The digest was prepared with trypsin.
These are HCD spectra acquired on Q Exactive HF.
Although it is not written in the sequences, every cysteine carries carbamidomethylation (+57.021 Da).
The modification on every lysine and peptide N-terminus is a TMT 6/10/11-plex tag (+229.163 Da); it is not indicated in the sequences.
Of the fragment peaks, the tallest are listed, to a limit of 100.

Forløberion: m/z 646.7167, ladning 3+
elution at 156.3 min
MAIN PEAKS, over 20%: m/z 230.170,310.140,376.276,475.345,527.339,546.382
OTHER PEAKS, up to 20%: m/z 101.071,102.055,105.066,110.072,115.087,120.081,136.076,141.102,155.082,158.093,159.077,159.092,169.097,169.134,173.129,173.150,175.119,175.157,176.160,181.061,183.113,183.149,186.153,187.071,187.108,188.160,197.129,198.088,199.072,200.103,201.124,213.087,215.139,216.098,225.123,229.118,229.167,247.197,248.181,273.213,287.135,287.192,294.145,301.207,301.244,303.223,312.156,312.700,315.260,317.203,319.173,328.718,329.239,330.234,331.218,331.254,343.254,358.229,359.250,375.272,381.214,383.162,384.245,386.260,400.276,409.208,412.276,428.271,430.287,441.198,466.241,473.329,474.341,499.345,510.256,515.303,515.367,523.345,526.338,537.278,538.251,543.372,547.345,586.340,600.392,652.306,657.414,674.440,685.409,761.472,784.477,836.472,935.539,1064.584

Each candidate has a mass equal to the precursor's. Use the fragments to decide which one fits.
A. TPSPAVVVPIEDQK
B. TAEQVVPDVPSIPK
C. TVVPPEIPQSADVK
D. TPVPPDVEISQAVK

D, that is, TPVPPDVEISQAVK. Matched b and y ions stand at 4 for A, 3 for B, 4 for C and 11 for D.

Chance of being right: 99%
Assignments:
101.07 imm. Q
102.06 imm. E
230.17 intact tag
287.14 internal SQA
303.22 a1
310.14 internal PPD
312.16 internal PDV
331.22 b1
359.25 y1-NH3
376.28 y1
400.28 a2
409.21 internal VPPD
428.27 b2
441.20 internal PDVE
475.35 y2
499.35 a3
527.34 b3
538.25 internal PPDVE
546.38 y3
657.41 y4-NH3
674.44 y4
761.47 y5
836.47 b6
935.54 b7
1064.58 b8